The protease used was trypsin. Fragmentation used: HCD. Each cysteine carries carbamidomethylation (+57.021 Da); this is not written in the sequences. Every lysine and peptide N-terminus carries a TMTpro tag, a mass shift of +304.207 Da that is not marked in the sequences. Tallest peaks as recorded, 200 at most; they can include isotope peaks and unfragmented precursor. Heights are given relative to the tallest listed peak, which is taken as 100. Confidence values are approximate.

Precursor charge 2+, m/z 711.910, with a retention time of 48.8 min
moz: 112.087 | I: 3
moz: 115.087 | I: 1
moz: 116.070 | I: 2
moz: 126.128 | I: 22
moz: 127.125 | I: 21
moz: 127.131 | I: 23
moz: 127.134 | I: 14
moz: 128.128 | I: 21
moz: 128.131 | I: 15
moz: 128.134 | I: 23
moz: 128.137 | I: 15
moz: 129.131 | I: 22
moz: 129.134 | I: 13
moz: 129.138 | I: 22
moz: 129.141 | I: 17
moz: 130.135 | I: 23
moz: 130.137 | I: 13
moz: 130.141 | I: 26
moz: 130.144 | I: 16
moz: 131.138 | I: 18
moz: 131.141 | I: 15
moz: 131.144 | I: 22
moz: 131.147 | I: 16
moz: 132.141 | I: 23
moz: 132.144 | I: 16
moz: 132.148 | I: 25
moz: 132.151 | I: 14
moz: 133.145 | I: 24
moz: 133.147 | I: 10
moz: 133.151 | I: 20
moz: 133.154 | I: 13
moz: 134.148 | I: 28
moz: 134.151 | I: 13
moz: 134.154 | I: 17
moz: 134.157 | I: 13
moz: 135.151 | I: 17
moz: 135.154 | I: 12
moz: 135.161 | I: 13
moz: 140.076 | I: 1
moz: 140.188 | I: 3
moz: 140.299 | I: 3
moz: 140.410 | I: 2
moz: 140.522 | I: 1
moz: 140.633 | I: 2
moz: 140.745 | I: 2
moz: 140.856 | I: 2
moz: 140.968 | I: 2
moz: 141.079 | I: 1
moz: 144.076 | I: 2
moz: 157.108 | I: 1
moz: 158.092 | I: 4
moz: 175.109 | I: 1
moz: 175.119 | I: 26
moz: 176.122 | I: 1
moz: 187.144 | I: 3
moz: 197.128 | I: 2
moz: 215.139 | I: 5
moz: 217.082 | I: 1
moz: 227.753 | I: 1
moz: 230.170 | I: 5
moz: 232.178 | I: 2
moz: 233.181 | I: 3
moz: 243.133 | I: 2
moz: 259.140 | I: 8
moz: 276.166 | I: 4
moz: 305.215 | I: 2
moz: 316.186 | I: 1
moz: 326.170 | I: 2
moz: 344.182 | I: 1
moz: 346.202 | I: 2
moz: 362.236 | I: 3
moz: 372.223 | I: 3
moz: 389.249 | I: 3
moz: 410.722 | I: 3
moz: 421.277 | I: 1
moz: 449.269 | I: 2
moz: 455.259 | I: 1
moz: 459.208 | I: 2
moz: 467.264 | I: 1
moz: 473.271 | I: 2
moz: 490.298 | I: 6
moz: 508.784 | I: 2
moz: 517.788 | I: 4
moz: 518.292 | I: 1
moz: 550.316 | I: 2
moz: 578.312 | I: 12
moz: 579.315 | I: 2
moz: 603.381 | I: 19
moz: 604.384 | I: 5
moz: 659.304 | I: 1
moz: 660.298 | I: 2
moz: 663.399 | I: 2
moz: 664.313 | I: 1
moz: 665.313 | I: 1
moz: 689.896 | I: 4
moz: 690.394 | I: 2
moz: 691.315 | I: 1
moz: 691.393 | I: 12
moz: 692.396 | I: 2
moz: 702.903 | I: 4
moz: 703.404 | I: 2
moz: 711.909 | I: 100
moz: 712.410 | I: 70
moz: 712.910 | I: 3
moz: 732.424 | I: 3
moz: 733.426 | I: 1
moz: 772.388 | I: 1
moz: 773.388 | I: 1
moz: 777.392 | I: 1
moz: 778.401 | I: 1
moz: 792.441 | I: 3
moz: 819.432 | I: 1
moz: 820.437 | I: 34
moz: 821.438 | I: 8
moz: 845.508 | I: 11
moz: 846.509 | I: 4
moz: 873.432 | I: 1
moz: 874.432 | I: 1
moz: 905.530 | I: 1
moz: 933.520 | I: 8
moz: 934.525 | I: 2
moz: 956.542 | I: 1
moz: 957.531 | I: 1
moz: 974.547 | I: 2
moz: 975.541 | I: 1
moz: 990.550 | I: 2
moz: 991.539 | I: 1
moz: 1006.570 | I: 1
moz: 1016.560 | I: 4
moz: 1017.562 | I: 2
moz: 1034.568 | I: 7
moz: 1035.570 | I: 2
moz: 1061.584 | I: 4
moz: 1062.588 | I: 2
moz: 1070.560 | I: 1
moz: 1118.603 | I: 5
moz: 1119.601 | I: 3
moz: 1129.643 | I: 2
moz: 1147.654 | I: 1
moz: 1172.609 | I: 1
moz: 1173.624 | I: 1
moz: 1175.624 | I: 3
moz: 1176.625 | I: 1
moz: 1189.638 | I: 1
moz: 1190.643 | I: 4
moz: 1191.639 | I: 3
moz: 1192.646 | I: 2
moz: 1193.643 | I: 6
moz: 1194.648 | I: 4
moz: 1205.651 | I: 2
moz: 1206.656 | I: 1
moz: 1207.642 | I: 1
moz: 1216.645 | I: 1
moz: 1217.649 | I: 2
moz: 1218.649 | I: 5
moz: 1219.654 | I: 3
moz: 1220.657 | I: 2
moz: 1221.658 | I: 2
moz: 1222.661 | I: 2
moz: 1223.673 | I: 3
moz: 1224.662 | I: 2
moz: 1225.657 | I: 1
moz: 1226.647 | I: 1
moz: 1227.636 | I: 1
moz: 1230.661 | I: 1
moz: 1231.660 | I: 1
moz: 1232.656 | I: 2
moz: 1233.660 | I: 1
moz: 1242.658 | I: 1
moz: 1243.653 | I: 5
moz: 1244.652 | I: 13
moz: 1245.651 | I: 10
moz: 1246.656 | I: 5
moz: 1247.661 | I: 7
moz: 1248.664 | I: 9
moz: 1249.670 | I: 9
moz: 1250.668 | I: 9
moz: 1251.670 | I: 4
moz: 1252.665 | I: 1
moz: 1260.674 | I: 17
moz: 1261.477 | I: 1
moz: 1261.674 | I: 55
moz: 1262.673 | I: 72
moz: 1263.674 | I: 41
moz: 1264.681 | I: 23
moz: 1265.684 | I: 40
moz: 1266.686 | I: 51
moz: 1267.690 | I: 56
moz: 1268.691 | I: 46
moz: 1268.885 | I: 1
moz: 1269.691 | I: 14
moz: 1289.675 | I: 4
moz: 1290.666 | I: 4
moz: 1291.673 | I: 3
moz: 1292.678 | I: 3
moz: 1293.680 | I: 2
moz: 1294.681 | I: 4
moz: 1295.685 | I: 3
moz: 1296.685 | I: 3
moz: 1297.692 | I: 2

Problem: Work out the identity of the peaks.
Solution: prec(2+) (711.909); prec(2+) isotope (712.410); b5 (820.437); reporter (134.148); reporter (130.141); y1 (175.119); reporter (132.148); reporter (133.145); reporter (130.135); reporter (128.134); reporter (132.141); reporter (127.131); reporter (126.128); reporter (129.138); reporter (129.131); reporter (131.144); reporter (128.128); reporter (127.125); reporter (133.151); y5 (603.381); reporter (131.138); reporter (134.154); reporter (135.151); reporter (129.141); reporter (130.144); reporter (132.144); reporter (131.147); reporter (128.131); reporter (128.137); reporter (131.141); reporter (127.134); reporter (132.151); reporter (134.151); reporter (135.161); reporter (130.137); reporter (129.134); reporter (134.157); reporter (133.154); b3 (578.312); reporter (135.154); b4 (691.393); y7 (845.508); reporter (133.147); b6 (933.520); y2-NH3 (259.140); b5 isotope (821.438); b7 (1034.568); y4 (490.298); y5 isotope (604.384); b7-H2O (1016.560); y1-NH3 (158.092); y2 (276.166); prec-H2O(2+) (702.903); y7 isotope (846.509); y9 (1061.584); y6 (732.424); y3 (389.249); y3-NH3 (372.223); b1 (362.236); a5 (792.441); prec(2+) 2nd isotope (712.910); imm R-NH3 (112.087); b7-H2O isotope (1017.562); b2 (449.269); b7 isotope (1035.570); b6 isotope (934.525); b4 isotope (692.396); y4-NH3 (473.271); whole tag (305.215); y8 (974.547); prec-H2O(2+) isotope (703.404); a4 (663.399); y9 isotope (1062.588); b8-H2O (1129.643); internal-SELE (459.208); internal-EIT-H2O (326.170); a3 (550.316); b3 isotope (579.315); a6 (905.530); internal-EIT (344.182); b8 (1147.654); y6 isotope (733.426); a2 (421.277); internal-TLT (316.186); y8-H2O (956.542); a7 (1006.570); y1-H2O (157.108); y1 isotope (176.122); y8-NH3 (957.531)

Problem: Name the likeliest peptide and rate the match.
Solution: GSELEITLTR - 0.99

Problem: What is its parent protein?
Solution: Isoleucine--tRNA ligase, cytoplasmic (IARS1, P41252), residues 1062 to 1071.

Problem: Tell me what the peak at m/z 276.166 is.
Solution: At m/z 276.166: y2, corresponding to the last 2 residues (TR), charge 1+.

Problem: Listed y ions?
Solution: y1, y2, y3, y4, y5, y6, y7, y8 and y9.